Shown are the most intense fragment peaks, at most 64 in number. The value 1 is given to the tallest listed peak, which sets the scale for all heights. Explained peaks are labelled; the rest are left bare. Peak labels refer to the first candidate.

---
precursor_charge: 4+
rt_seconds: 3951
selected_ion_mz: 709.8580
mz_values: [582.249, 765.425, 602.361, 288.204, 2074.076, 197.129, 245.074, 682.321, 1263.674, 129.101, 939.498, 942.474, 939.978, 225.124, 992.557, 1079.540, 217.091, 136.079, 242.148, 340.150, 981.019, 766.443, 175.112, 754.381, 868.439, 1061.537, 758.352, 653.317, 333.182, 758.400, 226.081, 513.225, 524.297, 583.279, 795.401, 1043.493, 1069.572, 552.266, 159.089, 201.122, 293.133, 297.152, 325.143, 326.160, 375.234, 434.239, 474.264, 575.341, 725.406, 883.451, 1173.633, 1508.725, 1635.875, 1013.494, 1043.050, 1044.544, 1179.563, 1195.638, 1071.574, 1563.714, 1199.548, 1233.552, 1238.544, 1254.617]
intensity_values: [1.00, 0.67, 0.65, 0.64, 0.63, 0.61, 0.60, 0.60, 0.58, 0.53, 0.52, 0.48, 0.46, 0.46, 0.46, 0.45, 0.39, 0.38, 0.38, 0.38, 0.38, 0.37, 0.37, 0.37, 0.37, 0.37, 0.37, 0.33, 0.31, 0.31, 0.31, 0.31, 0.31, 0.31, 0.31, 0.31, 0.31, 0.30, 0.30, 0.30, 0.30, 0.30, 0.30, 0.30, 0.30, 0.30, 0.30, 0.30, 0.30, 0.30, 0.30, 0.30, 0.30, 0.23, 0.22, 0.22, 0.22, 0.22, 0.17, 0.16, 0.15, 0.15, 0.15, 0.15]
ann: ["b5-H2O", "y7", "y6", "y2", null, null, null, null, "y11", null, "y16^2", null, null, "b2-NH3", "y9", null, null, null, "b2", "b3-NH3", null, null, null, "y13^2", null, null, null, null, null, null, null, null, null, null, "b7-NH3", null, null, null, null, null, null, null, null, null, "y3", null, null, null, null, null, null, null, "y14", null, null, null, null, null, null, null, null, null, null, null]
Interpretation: QLDENVLM(ox)LEKEDDRNLYGAVSLR
Confidence: 90%
Mods: oxidation on M8
Chemical formula: C120H198N34O43S
Precursor mass error: -1.5 ppm
Backbone bonds with an ion: 10 of 23
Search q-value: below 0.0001

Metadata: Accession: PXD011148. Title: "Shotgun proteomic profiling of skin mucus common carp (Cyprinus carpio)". The material is from Cyprinus carpio. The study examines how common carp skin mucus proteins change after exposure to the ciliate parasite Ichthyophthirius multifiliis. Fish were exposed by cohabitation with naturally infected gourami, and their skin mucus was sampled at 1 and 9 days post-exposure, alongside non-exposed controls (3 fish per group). Conditions of this sample: material: skin mucus; treatment: Ichthyophthirius multifiliis exposure by cohabitation; time: 1 day post-exposure; group: exposed 1 day. Protease used: trypsin. Instrument | TripleTOF 5600.